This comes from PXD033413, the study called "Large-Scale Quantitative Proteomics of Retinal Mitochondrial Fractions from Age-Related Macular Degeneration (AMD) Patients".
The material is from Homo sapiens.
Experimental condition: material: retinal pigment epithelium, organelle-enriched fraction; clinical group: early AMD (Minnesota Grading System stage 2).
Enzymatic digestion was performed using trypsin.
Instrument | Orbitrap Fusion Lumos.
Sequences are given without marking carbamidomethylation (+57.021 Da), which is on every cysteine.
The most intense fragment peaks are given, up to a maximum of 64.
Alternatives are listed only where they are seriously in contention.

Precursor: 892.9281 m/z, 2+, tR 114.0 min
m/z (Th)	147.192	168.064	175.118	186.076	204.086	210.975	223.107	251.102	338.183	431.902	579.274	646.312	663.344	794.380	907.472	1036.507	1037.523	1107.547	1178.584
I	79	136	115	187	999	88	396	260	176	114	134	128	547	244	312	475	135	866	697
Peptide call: SYENLAAEIMPVEYR
Probability correct: 99%
Close rivals: nothing close
Formula: C79H121N19O26S
Monoisotopic mass: 1783.8451 Da
Precursor mass error: -1.9 ppm
Explained intensity: 69%
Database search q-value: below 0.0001
Ion assignments: 175.118 [y1]; 338.183 [y2]; 663.344 [y5]; 794.380 [y6]; 907.472 [y7]; 1036.507 [y8]; 1107.547 [y9]; 1178.584 [y10]; 251.102 [b2]; 646.312 [y5-NH3]; 223.107 [a2]